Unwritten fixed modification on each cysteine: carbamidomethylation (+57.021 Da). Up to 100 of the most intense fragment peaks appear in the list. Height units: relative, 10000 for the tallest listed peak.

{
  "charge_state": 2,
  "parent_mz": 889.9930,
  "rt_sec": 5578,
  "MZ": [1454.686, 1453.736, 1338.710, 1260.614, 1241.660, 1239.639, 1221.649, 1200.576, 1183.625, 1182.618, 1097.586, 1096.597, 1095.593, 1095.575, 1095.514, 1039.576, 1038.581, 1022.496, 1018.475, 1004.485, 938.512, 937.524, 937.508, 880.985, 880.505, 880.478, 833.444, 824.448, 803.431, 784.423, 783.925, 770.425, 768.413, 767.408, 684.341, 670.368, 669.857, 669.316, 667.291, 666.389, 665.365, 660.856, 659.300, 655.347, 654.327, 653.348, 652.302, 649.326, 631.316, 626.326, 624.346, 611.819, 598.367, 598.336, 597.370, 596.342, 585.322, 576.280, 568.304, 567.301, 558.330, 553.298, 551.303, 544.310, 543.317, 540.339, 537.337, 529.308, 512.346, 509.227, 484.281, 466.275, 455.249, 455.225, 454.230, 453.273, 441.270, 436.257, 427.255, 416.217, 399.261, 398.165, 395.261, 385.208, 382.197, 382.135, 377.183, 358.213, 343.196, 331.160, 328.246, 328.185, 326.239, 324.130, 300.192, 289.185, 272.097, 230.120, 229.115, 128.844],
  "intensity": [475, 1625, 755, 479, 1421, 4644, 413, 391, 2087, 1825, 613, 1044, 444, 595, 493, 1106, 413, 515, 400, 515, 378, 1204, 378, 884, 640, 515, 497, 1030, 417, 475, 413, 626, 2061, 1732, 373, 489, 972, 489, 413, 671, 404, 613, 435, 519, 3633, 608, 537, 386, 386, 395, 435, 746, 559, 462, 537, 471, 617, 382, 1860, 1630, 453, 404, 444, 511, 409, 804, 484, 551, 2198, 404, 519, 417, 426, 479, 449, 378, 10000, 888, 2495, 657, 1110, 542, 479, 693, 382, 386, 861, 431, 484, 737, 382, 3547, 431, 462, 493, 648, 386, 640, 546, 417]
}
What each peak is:
289.185  y3+
436.257  y4+
567.301  y5+
654.327  y6+
767.408  y7+
880.505  y8+
937.524  y9+
1038.581  y10+
1095.593  y11+
1182.618  y12+
1239.639  y13+
1338.710  y14+
669.857  y14++
1453.736  y15+
783.925  y16++
833.444  y17++
326.239  b3+
441.270  b4+
540.339  b5+
597.370  b6+
1221.649  y13-H2O+
611.819  y13-NH3++
660.856  y14-H2O++
666.389  b7-H2O+
824.448  b9-H2O+
512.346  a5+
880.985  parent-H2O++
328.185  internal VLD
385.208  internal LDVG
427.255  internal VLDV
784.423  y16++ M+1
1183.625  y12+ M+1
Proposed peptide: IVLDVGSGTGILSMFAAK, 0.99
PTMs: none; Formula: C80H135N19O24S; Calculated mass: 1777.9648 Da; Share of listed intensity explained: 56%; Residues whose order the peaks leave open: A16-K18

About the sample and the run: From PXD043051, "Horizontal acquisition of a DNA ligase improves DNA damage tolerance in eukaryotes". The sample was taken from Adineta vaga. Sample conditions: material: whole animal soluble protein extract. Proteolysis was carried out with trypsin. The instrument used was timsTOF Pro.